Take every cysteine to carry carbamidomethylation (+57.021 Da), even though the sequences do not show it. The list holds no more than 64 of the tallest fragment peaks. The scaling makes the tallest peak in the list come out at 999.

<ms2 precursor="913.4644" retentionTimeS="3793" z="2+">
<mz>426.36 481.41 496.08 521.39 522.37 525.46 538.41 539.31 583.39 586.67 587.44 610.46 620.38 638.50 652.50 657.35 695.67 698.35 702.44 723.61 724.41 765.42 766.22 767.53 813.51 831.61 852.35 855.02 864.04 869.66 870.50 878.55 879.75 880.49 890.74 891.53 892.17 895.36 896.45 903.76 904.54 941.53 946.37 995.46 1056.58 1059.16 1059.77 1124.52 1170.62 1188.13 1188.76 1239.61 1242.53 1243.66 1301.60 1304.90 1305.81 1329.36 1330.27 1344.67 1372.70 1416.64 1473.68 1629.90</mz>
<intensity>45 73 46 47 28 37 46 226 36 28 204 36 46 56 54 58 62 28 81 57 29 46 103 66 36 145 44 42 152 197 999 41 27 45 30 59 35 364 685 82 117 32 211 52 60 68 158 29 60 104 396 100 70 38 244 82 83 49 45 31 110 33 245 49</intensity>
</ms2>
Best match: VPGVTAIELDEDTGTFR(+6) 99%
Monoisotopic mass: 1824.9201 Da
Explained intensity: 39%
Organism: Mus musculus
Assigned peaks: 426.36 (a5), 525.46 (b6), 587.44 (y5), 610.46 (a7), 620.38 (b7-H2O), 638.50 (b7), 702.44 (y6), 767.53 (b8), 813.51 (y7-H2O), 831.61 (y7), 864.04 (y16 2+), 880.49 (b9), 904.54 (precursor-H2O 2+), 946.37 (y8), 995.46 (b10), 1059.77 (y9), 1124.52 (b11), 1170.62 (y10-H2O), 1188.76 (y10), 1239.61 (b12), 1301.60 (y11), 1372.70 (y12), 1473.68 (y13), 1629.90 (y15)

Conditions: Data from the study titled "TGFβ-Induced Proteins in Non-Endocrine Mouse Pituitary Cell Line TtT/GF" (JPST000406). The biological source of the sample is Mus musculus. Sample conditions: strain: TtT/GF; material: cultured cells; silac mix: vehicle (light) and TGFβ (heavy); fraction: fraction 2. The digestion used trypsin. Spectra from LTQ Orbitrap. Fragment m/z values are accurate only to about 0.5.